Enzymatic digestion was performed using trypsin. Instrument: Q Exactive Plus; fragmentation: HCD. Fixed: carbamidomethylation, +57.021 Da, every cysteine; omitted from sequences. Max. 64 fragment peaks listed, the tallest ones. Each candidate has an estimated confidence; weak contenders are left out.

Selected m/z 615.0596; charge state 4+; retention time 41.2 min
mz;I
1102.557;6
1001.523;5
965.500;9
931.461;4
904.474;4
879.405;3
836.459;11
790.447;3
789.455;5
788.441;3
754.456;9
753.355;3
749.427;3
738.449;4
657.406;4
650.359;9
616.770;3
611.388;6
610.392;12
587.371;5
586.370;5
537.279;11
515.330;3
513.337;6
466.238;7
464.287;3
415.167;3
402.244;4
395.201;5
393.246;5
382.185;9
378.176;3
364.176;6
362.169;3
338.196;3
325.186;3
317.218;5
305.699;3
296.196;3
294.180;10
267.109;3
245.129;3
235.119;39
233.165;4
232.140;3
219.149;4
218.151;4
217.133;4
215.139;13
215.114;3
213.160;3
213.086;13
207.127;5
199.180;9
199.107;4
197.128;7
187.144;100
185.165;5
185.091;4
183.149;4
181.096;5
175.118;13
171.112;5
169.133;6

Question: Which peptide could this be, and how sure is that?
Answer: TIFPHPTLSETMHESVLAAYGR (high, 99%)

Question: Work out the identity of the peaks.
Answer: internal PT-CO 171.11; y1 175.12; internal PT-H2O 181.10; internal VL-CO 185.17; a2 187.14; b2-H2O 197.13; internal PT 199.11; internal VL 213.16; y2-NH3 215.11; b2 215.14; internal FP-CO 217.13; y2 232.14; internal PH 235.12; internal FP 245.13; internal HE 267.11; y3-NH3 378.18; internal FPH 382.19; y3 395.20; y4 466.24; y5 537.28; y6 650.36; y7 749.43; y8 836.46; y17²⁺ 931.46; y9 965.50; y10 1102.56

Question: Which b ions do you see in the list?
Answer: b2.

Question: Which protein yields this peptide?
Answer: Dihydrolipoyl dehydrogenase (lpdA, A0ABX6ELI7, Methylocystis rosea), residues 454 to 475.